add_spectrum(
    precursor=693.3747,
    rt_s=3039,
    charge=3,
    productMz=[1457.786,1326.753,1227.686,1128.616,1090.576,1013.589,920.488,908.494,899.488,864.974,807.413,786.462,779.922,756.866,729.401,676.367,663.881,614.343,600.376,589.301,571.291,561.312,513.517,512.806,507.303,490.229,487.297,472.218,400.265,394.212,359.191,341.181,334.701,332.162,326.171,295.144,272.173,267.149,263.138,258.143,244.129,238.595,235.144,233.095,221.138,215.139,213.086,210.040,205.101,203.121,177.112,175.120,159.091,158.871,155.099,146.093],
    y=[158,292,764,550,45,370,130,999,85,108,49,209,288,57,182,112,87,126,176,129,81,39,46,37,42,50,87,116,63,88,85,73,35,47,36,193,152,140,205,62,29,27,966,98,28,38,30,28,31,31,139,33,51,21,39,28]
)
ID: YVSGLTMVVDGGLWLSKPR
Confidence in the match: 0.99
PTMs: none
Precursor mass error: -0.4 ppm
Matched intensity: 78%
Bond coverage: 14 of 18
Observed mass: 2077.102 Da
Residues whose order the peaks leave open: Y1-V2, G4-L5, G11-L13
Assigned peaks: 175.120 -> y1 +R, 272.173 -> y2 +P, 400.265 -> y3 +K, 487.297 -> y4 +S, 600.376 -> y5 +L, 786.462 -> y6 +W, 1013.589 -> y9 +GGL, 507.303 -> y9++, 1128.616 -> y10 +D, 1227.686 -> y11 +V, 614.343 -> y11++, 1326.753 -> y12 +V, 663.881 -> y12++, 1457.786 -> y13 +M, 729.401 -> y13++, 779.922 -> y14++ +T, 864.974 -> y16++ +GL, 908.494 -> y17++ +S, 263.138 -> b2 +YV, 899.488 -> y17-H2O++, 332.162 -> b3-H2O, 235.144 -> a2, 205.101 -> int. TM-CO, 215.139 -> int. LT, 233.095 -> int. TM, 244.129 -> int. VSG, 258.143 -> int. SGL, 359.191 -> int. SGLT, 159.091 -> immonium W

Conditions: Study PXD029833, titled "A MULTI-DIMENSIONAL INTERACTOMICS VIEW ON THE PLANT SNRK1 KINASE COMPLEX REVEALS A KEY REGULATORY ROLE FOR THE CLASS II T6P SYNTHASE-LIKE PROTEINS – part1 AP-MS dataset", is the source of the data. Origin (species): Arabidopsis thaliana. GSrhino tag affinity purification on IgG magnetic beads from total protein extracts (some with DSP cross-linking or digitonin, or TAP), on-bead or in-solution Trypsin/Lys-C digestion, label-free LC-MS/MS on LTQ Orbitrap Velos or Q Exactive. The digestion used trypsin.